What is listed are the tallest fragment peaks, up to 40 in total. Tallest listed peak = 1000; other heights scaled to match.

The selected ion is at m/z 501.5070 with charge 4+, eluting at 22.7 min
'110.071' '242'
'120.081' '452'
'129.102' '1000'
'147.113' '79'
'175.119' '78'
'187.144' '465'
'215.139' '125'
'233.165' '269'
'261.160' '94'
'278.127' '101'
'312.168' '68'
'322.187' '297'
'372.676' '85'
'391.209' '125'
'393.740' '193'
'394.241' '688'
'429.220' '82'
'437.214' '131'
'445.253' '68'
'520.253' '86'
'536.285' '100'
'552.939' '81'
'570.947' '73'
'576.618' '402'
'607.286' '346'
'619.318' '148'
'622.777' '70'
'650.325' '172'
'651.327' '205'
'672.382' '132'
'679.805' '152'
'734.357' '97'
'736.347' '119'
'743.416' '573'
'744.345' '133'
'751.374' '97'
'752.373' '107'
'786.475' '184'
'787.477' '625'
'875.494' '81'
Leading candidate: FKAGKINEEELHSLECR - very high
Theoretical neutral mass: 2001.9942 Da | Bond coverage: 12 of 16 | Organism: Akkermansia muciniphila | Observed mass: 2001.999 Da | Order not shown by the fragments: G4-K5, L14-E15
Explained peaks:
m/z 120.08: Imm-F
m/z 576.62: y15+++
m/z 607.29: y5
m/z 110.07: Imm-H
m/z 679.81: y11++
m/z 619.32: y16+++
m/z 744.35: y6
m/z 736.35: y12++
m/z 278.13: y2
m/z 520.25: y4
m/z 372.68: y6++
m/z 429.22: y7++
m/z 552.94: y14+++
m/z 175.12: y1
m/z 622.78: y10++
Looks chimeric with: YRAPYTTNVDFR, 3+, precursor 501.59. Ions: y2 322.19, b3 391.21, y3 437.21, y4 536.29, y5 650.33, b5 651.33, y6 751.37, b6 752.37

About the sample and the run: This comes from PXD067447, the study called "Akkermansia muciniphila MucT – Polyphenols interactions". The sample derives from Akkermansia muciniphila ATCC BAA-835. Sample details: strain: MucT (ATCC BAA-835); material: cells; medium: basal medium; treatment: vehicle control; time: 21 h. The proteins had been digested by trypsin. Acquisition details: instrument Orbitrap Exploris 480, fragmentation HCD.